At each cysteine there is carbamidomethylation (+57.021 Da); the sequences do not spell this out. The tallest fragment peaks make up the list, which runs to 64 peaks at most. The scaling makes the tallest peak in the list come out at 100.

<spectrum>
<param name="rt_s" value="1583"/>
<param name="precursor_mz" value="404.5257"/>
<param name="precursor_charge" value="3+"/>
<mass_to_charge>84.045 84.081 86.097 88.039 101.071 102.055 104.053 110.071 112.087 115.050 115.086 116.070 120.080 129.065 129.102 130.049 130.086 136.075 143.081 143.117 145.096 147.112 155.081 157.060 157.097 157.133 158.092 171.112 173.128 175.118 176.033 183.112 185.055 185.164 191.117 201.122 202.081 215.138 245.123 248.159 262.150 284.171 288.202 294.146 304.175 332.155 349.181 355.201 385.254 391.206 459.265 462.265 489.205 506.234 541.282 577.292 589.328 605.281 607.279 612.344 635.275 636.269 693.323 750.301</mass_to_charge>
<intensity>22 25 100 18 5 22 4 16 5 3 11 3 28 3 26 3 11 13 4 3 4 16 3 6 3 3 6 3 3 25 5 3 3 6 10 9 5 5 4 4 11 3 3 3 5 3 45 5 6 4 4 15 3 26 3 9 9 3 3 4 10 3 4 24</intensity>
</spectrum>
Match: RFSDEDLSSR 99%
PTMs: none
Formula: C49H78N16O20
Calculated mass: 1210.5578 Da
Error: -2.1 ppm
Intensity explained: 61%
Bonds covered: 8 of 9
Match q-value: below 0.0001
Neutral mass: 1210.555 Da
Stretches of unproven order: R1-F2
Peak identities: 86.097 imm L/I | 349.181 y3 | 120.080 imm F | 506.234 b4 | 175.118 y1 | 750.301 b6 | 84.045 imm E-H2O | 102.055 imm E | 88.039 imm D | 462.265 y4 | 262.150 y2 | 635.275 b5 | 201.122 int(LS) | 577.292 y5 | 158.092 y1-NH3 | 112.087 imm R-NH3 | 304.175 b2 | 245.123 y2-NH3 | 391.206 b3 | 332.155 y3-NH3 | 607.279 a5 | 173.128 int(LS-CO) | 489.205 b4-NH3 | 183.112 int(LS-H2O)

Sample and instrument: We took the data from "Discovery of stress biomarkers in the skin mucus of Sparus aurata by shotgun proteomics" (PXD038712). The sample was taken from Sparus aurata. Recorded for this sample: material: skin mucus; treatment: hypoxia. Protease for the digest: trypsin. Recorded on Q Exactive.